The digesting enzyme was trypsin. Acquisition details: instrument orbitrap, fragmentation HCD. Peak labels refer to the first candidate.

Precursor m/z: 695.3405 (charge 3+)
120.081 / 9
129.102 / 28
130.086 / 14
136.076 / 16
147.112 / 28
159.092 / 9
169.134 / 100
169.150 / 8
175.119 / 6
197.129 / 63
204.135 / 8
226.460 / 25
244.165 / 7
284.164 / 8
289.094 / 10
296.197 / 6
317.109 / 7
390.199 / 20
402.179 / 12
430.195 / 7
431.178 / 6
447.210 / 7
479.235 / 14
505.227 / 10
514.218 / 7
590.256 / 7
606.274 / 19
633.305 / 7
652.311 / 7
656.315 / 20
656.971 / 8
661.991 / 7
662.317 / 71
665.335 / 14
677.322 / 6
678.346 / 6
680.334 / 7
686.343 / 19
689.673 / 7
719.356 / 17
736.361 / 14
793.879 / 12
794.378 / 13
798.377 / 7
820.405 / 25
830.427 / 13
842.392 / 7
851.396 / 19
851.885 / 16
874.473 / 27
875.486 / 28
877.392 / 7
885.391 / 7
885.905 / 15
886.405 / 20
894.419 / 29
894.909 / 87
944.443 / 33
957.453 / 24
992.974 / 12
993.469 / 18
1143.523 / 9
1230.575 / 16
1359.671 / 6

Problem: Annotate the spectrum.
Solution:
* 147.112 = y1+
* 390.199 = y3+
* 505.227 = y4+
* 606.274 = y5+
* 719.356 = y6+
* 820.405 = y7+
* 957.453 = y8+
* 479.235 = y8++
* 1230.575 = y10+
* 736.361 = y12++
* 793.879 = y13++
* 851.396 = y14++
* 894.909 = y15++
* 944.443 = y16++
* 992.974 = y17++
* 662.317 = y17+++
* 197.129 = b2+
* 296.197 = b3+
* 129.102 = y1-H2O+
* 130.086 = y1-NH3+
* 842.392 = y14-H2O++
* 885.905 = y15-H2O++
* 886.405 = y15-NH3++
* 169.134 = a2+
* 689.673 = precursor-NH3+++
* 402.179 = internal-QSW
* 431.178 = internal-SN[Deamidated]DI
* 514.218 = internal-PVSN[Deamidated]D
* 159.092 = immonium W
* 794.378 = y13++ iso1
* 993.469 = y17++ iso1

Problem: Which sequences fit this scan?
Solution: VPVSN[Deamidated]DIQSWHTLTDNEK (confidence 0.85)